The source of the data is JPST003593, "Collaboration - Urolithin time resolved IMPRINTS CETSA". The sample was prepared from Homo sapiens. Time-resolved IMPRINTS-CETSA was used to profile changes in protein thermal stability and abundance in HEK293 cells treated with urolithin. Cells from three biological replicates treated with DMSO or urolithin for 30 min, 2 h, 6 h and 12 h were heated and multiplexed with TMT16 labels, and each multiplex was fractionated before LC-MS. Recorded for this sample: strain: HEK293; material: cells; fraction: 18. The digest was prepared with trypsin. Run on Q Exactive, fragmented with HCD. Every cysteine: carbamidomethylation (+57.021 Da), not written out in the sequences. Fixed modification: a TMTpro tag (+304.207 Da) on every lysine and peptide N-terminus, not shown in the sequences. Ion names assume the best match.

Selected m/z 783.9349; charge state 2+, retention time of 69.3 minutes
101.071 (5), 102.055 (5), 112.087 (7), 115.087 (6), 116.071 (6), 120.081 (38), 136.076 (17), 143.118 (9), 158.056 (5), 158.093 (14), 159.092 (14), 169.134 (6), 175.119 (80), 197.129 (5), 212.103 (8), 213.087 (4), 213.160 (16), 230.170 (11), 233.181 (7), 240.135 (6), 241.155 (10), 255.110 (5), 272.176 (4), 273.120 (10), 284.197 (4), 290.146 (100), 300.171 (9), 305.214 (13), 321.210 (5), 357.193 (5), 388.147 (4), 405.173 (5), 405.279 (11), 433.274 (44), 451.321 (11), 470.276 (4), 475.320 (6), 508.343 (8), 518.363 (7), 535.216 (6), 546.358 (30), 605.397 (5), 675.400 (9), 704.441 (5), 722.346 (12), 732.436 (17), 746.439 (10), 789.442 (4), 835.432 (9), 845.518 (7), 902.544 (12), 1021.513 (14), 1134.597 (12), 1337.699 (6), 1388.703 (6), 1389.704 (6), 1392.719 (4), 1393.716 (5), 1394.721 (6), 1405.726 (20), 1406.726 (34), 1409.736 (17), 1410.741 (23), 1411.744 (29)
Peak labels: 101.07 Q immonium | 112.09 R-NH3 immonium | 120.08 F immonium | 158.09 y(1)-NH3 | 159.09 W immonium | 175.12 y(1) | 272.18 internal IW-CO | 273.12 y(2)-NH3 | 284.20 internal LGL | 290.15 y(2) | 300.17 internal IW | 305.21 whole tag | 357.19 internal WLG | 388.15 y(3)-NH3 | 405.17 y(3) | 405.28 a(1) | 433.27 b(1) | 470.28 internal IWLG | 518.36 a(2) | 535.22 y(4)-NH3 | 546.36 b(2) | 704.44 a(3) | 722.35 y(6) | 732.44 b(3) | 835.43 y(7) | 845.52 b(4) | 902.54 b(5) | 1021.51 y(8) | 1134.60 y(9)
Call: QIWLGLFDDR
Confidence in the match: very strong
Other candidates: n/a
Mods: only the fixed ones
Molecular formula: C67[13C]7H112N16[15N]2O19
Theoretical neutral mass: 1565.8527 Da
Protein: Arf-GAP domain and FG repeat-containing protein 1 (AGFG1, P52594)
Position in protein: 91-100
Neutral mass: 1565.855 Da